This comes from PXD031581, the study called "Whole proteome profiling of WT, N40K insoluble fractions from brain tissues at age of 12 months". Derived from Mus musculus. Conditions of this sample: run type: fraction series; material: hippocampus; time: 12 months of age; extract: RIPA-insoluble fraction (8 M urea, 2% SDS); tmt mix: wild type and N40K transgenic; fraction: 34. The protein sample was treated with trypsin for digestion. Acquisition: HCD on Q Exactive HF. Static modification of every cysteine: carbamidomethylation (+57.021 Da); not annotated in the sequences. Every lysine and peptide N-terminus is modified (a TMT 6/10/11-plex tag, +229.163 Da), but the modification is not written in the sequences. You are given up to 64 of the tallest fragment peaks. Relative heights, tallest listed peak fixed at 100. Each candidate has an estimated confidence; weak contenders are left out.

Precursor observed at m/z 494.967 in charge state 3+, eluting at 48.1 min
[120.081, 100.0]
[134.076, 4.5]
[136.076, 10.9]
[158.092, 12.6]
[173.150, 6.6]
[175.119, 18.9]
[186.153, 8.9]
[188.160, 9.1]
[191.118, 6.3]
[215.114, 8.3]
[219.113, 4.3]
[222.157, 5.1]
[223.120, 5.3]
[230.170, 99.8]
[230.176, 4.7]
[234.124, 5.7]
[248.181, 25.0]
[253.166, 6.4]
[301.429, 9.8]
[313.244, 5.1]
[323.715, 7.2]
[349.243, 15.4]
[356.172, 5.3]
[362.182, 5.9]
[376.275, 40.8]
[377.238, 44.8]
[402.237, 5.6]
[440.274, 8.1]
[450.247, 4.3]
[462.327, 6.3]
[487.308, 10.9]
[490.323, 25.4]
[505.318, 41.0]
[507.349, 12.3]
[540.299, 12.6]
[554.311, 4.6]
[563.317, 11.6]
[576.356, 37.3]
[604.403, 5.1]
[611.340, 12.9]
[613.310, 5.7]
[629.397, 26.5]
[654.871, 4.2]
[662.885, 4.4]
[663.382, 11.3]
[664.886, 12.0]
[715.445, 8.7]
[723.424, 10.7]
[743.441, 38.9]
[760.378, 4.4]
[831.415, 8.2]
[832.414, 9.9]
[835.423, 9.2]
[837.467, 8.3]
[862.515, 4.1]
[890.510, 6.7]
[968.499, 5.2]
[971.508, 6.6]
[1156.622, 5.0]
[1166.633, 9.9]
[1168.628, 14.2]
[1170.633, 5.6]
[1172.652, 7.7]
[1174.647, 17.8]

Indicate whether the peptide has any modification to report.
Modifications to report: none.

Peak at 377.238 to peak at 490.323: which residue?
The interval measures 113.085 and matches leucine or isoleucine (L/I), residue mass 113.084.

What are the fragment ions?
* 376.275 = y1
* 505.318 = y2
* 253.166 = y2 2+
* 576.356 = y3
* 723.424 = y4
* 837.467 = y5
* 377.238 = b1
* 490.323 = b2
* 323.715 = b3 2+
* 554.311 = b7 2+
* 487.308 = y2-H2O
* 629.397 = b3-NH3
* 743.441 = b4-NH3
* 890.510 = b5-NH3
* 349.243 = a1
* 462.327 = a2
* 191.118 = internal-FA-CO
* 219.113 = internal-FA
* 120.081 = Imm-F
* 230.170 = cleaved tag

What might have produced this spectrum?
FIRNFAEK
Posterior probability: 99%
Other candidates: nothing close

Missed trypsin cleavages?
Missed after R3; count 1.

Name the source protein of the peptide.
ATP synthase F(0) complex subunit g, mitochondrial (Atp5mg, Q9CPQ8), residues 4 to 11.

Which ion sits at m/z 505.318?
m/z 505.318, ion y2, the last 2 residues (EK), charge 1+.